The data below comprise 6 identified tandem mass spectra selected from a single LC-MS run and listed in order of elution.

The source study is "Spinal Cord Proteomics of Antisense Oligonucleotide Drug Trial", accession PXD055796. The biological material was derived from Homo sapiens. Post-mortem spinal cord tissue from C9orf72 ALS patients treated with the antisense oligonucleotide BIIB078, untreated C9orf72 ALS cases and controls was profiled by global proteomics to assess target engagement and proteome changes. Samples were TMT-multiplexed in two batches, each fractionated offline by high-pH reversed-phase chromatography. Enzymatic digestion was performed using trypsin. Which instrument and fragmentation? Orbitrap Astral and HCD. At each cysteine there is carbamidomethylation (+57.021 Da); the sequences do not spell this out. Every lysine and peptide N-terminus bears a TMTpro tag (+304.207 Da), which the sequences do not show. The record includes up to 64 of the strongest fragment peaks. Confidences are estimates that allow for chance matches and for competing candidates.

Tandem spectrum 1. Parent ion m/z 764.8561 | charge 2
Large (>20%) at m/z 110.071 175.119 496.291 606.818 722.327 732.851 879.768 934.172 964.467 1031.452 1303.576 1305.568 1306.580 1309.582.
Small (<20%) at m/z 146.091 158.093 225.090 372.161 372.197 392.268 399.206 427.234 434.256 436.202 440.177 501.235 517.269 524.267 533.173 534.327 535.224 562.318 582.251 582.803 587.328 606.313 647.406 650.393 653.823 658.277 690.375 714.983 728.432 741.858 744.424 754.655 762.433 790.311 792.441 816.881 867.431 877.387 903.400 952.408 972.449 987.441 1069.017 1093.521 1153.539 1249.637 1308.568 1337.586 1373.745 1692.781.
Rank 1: EGALCEENM(+15.99)R [fairly confident]
Explained peaks: y1-NH3 at 158.09, y1 at 175.12, y3-CH4SO at 372.20, b1 at 434.26, y3 at 436.20, a3 at 534.33, b3 at 562.32, y7-CH4SO at 903.40, b6 at 964.47, b7 at 1093.52, b9-NH3 at 1337.59

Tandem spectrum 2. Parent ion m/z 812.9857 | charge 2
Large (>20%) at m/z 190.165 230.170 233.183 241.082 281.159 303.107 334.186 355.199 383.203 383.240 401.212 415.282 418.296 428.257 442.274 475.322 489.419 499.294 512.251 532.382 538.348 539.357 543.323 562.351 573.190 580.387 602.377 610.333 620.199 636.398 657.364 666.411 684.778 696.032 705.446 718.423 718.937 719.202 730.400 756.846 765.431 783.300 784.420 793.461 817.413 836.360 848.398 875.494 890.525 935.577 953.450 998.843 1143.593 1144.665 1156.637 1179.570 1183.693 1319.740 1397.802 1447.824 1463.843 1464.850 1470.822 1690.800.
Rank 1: HTFGLVQSK [fairly confident]
Explained peaks: y4^2+ at 383.24, b1 at 442.27, y2 at 538.35, b2 at 543.32, y3 at 666.41, y6 at 935.58, b8-H2O at 1156.64, y8 at 1183.69

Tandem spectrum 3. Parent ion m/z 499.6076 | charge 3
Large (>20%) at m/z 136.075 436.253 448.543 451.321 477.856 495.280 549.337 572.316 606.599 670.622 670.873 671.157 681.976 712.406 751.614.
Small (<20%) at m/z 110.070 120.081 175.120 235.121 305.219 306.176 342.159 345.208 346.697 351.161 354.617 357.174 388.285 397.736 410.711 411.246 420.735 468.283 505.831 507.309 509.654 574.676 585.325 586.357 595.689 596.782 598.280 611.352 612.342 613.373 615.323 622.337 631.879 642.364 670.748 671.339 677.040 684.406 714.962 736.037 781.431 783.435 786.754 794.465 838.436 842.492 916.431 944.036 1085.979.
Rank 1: MLYSSCK [fairly confident]
Explained peaks: Imm-Y at 136.08, y2^2+ at 306.18, b1 at 436.25, y1 at 451.32, b2 at 549.34, y2 at 611.35, a3 at 684.41, b3 at 712.41, b4-H2O at 781.43

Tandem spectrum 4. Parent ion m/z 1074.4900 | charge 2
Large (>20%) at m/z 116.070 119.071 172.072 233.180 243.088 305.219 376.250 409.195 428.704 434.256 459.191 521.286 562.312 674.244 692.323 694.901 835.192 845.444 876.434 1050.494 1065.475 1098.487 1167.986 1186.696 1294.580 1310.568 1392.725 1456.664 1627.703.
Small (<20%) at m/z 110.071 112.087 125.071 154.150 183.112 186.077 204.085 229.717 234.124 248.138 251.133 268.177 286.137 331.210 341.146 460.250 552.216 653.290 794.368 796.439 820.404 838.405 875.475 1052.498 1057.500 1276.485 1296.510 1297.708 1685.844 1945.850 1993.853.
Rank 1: ESSETPDQFMTADETR [fairly confident]
Explained peaks: Imm-R-NH3 at 112.09, int. PDQ at 341.15, b1 at 434.26, b2 at 521.29, y6 at 692.32, b5-H2O at 820.40, b5 at 838.41, b7 at 1050.49, parent-H2O^2+ at 1065.48, y9 at 1098.49, y11 at 1310.57, b10 at 1456.66, y14 at 1627.70

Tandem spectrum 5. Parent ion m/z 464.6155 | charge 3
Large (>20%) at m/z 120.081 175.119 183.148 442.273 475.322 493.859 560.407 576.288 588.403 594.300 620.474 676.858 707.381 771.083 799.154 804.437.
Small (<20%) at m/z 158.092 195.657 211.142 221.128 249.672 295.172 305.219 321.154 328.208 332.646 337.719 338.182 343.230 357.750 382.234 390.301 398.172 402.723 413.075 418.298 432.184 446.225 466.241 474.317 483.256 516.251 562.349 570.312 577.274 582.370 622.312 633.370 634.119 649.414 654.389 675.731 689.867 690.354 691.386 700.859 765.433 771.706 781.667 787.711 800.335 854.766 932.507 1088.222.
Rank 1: LGLPLQQYR [confident]
Explained peaks: y1-NH3 at 158.09, y1 at 175.12, int. LP-CO at 183.15, int. LP at 211.14, y2-NH3 at 321.15, y2 at 338.18, a1 at 390.30, y6^2+ at 402.72, b1 at 418.30, y3 at 466.24, b2 at 475.32, a3 at 560.41, y4-H2O at 576.29, y4-NH3 at 577.27, b3 at 588.40, y4 at 594.30, y5-NH3 at 690.35, y5 at 707.38, y6 at 804.44

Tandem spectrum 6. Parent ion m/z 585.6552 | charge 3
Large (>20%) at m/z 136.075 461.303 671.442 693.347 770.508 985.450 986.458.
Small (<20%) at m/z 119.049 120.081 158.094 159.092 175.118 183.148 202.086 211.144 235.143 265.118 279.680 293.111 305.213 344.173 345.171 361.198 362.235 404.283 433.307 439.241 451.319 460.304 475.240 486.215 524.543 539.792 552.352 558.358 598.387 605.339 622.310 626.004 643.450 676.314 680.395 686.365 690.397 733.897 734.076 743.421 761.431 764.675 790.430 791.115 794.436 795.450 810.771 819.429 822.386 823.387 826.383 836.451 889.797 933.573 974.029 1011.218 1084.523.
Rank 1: GVPLVYEAFNWR [confident]
Explained peaks: Imm-F at 120.08, Imm-Y at 136.08, y1-NH3 at 158.09, Imm-W at 159.09, y1 at 175.12, int. PL-CO at 183.15, int. PL at 211.14, int. YE-CO at 265.12, int. YE at 293.11, whole tag at 305.21, y2-NH3 at 344.17, y2 at 361.20, b1 at 362.24, a2 at 433.31, b2 at 461.30, y3 at 475.24, b3 at 558.36, y4 at 622.31, a4 at 643.45, b4 at 671.44, y5-NH3 at 676.31, y5 at 693.35, b5 at 770.51, y6 at 822.39, b6 at 933.57, y7 at 985.45, y7 iso1 at 986.46, y8 at 1084.52